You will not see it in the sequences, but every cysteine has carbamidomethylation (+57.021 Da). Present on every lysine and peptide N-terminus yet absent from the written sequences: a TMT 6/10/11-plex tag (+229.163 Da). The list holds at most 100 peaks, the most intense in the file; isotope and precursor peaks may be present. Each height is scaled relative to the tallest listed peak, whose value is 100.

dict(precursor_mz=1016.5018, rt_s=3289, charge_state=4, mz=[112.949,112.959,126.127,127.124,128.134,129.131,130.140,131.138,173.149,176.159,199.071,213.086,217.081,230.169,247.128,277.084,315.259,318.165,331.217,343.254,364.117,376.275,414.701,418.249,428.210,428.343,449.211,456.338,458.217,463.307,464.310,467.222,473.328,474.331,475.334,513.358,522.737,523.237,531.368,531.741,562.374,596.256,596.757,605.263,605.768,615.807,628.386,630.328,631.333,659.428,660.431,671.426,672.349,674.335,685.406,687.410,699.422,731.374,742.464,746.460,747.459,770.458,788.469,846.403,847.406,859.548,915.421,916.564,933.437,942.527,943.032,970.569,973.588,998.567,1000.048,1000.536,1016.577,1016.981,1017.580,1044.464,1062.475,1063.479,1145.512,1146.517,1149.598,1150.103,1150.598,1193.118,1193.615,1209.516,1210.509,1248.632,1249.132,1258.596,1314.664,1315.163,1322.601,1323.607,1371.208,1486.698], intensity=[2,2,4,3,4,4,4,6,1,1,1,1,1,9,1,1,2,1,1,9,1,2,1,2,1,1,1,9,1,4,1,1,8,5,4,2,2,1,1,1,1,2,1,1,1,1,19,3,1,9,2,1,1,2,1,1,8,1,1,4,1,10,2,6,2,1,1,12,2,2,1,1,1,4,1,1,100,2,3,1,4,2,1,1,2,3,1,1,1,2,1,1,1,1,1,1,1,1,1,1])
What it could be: {"TSPDTDSEM[Oxidation]LIDQSPSDDKGHTEENLSPVSK": "secure"}
Mods: oxidation on M9; Formula: C161[13C]12H279N40[15N]3O66S; Share of listed intensity explained: 32%; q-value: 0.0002; Species: Mus musculus; Observed mass: 4061.978 Da
Peak identities:
- intact tag, 230.169
- y4, 659.428
- reporter ion, 131.138
- b6, 846.403
- y5, 746.460
- reporter ion, 129.131
- reporter ion, 130.140
- reporter ion, 126.127
- y2, 463.307
- reporter ion, 128.134
- b8, 1062.475
- b4, 630.328
- y17++ iso1, 1150.103
- reporter ion, 127.124
- b9, 1209.516
- y4 iso1, 660.431
- y1, 376.275
- b2, 418.249
- b7, 933.437
- b6 iso1, 847.406
- y17++, 1149.598
- b8 iso1, 1063.479
- y13++, 942.527
- b9-CH4SO, 1145.512
- b7-H2O, 915.421
- y18++ iso1, 1193.615
- y20++ iso1, 1315.163
- b10, 1322.601
- b5, 731.374
- y3, 562.374
- y5 iso1, 747.459
- b9 iso1, 1210.509
- y13++ iso1, 943.032
- y18++, 1193.118
- y17++ iso2, 1150.598
- b10-CH4SO, 1258.596
- y7, 973.588
- y14++, 1000.048
- b9-CH4SO iso1, 1146.517
- y19-NH3++ iso1, 1249.132
- b1, 331.217
- y20++, 1314.664
- y19-NH3++, 1248.632
- internal SEM[Oxidation], 364.117
- y2 iso1, 464.310
- y6, 859.548
- b10 iso1, 1323.607
- b4 iso1, 631.333
- b8-H2O, 1044.464
- y21++, 1371.208

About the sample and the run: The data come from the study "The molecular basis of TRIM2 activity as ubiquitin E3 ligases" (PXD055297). Species in the dataset: Homo sapiens and Mus musculus. Lysis, reduction/alkylation, SP3 trypsin digestion, TMT isobaric labelling, pooling, offline high pH reversed-phase fractionation; nanoLC C18 with DDA on Orbitrap Fusion Lumos, positive mode. Conditions of this sample: method: TMT isobaric labelling, high pH reversed-phase fractionation, nanoLC-MS/MS DDA; fraction: fraction 7. The protease used was trypsin. The data were collected using HCD fragmentation.